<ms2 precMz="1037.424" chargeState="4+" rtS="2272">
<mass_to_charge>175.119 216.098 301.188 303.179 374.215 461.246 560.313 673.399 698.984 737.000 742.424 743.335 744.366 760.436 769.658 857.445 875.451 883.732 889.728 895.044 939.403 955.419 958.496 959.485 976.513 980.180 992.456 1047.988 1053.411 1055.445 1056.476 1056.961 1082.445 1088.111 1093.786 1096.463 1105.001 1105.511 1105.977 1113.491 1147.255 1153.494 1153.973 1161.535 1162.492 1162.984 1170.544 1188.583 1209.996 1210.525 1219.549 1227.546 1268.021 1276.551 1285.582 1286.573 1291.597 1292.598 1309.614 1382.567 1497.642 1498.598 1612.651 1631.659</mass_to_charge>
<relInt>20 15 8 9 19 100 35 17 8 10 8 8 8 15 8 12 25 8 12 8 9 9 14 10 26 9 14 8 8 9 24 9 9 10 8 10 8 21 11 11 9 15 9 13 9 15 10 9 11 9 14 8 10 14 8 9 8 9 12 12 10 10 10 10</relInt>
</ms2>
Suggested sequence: unknown

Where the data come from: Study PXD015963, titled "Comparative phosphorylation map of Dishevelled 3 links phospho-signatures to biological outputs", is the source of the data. Sampled organism(s): Homo sapiens. Experimental condition: strain: HEK293T; material: cells, anti-FLAG immunoprecipitate (DVL3 gel band); genotype: FLAG-DVL3 overexpression; treatment: PLK1 co-expression; extract: TiO2 phosphopeptide enrichment. Enzymatic digestion was performed using trypsin. The peptide ions were fragmented by HCD; the mass spectrometer was LTQ Orbitrap Elite.